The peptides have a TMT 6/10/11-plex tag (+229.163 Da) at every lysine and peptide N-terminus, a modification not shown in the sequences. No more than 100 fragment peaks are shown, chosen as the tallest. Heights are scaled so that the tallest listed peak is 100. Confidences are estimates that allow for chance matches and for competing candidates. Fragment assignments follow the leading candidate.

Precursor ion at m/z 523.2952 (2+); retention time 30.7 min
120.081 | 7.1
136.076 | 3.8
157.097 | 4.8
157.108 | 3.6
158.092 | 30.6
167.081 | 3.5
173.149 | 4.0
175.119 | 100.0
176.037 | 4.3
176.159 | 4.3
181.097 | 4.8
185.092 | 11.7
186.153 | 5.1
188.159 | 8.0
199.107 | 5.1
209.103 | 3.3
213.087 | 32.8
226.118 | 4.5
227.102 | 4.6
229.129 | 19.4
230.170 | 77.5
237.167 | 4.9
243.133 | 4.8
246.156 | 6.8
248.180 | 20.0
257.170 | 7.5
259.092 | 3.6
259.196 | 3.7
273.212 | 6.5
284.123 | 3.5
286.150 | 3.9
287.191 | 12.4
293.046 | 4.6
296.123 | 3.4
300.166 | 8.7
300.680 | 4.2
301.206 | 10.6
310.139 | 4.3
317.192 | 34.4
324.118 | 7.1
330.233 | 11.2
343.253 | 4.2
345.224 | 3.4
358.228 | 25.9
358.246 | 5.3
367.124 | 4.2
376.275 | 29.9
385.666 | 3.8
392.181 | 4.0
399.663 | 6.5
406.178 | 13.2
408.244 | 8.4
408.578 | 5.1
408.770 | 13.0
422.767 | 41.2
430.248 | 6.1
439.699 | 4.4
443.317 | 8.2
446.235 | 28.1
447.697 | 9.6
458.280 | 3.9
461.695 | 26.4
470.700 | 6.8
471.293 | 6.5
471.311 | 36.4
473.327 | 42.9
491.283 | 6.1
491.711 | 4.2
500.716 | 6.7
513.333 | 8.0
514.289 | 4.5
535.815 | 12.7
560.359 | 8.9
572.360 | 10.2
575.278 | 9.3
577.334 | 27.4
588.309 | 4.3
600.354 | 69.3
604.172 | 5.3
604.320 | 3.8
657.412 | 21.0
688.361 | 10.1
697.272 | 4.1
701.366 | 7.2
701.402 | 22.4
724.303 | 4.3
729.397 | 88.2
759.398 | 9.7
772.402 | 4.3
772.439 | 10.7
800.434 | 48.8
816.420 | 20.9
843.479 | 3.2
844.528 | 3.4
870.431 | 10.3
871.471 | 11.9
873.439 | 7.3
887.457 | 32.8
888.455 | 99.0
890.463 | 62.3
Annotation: y1 +R at 175.119, y2 +A at 246.156, y3 +A at 317.192, y4 +E at 446.235, y5 +E at 575.278, y6 +L at 688.361, y7 +A at 759.398, b1 +G at 287.191, b2 +A at 358.228, b3 +L at 471.311, b4 +E at 600.354, b5 +E at 729.397, b6 +A at 800.434, b7 +A at 871.471, y1-H2O at 157.108, y1-NH3 at 158.092, y2-NH3 at 229.129, y3-NH3 at 300.166, a1 at 259.196, a2 at 330.233, a3 at 443.317, a4 at 572.360, a5 at 701.402, a6 at 772.439, a7 at 843.479, p-H2O++ at 514.289, tag ion at 230.170
Candidate: GALEEAAR
Reliability: 99%
Precursor mass error: -0.8 ppm
Intensity explained: 46%
Protein: Dihydropyrimidine dehydrogenase [NADP(+)] (su(r), Q4TWT4)
Residues: 73-80
Protein's organism: Drosophila melanogaster
Neutral mass: 1044.576 Da

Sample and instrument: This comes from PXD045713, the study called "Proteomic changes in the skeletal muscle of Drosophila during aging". Species of origin: Drosophila melanogaster. The sample: run type: fraction series; strain: w1118; material: thorax (skeletal muscle), male; mixed conditions: age 1 week and 8 weeks; fraction: 2. The protease here was trypsin. The mass spectrometer used was Orbitrap Fusion, with HCD as the fragmentation method.